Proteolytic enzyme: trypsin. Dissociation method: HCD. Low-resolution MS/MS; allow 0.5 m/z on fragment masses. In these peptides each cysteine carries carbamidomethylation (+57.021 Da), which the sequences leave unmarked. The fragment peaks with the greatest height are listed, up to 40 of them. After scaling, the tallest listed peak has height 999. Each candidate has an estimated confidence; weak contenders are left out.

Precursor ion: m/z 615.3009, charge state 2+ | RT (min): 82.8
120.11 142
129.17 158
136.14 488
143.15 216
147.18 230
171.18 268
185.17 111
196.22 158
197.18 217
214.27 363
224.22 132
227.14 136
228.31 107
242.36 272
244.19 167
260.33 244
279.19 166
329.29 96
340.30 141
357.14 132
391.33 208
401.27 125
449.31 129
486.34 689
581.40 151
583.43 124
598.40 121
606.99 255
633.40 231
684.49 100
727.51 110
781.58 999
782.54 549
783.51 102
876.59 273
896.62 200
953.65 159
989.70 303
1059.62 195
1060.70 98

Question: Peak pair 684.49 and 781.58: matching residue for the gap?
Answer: The two peaks differ by 97.09; this matches proline (P), residue mass 97.05.

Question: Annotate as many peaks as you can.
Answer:
- y5, 583.43
- y6, 684.49
- y7, 781.58
- y7 2+, 391.33
- y8, 896.62
- y9, 1059.62
- b2, 171.18
- b4, 449.31
- y2-H2O, 214.27
- a2, 143.15
- immonium F, 120.11
- immonium Y, 136.14
- y7 M+1, 782.54
- y9 M+1, 1060.70

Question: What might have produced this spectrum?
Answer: VAYDPTGFFGR (0.99)

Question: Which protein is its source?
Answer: Uncharacterized protein (DR_1116, Q9RVB3), residues 131 to 141.

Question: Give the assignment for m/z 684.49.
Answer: m/z 684.49 corresponds to y6, i.e. the last 6 residues (TGFFGR), charge 1+.

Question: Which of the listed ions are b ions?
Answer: b2 and b4.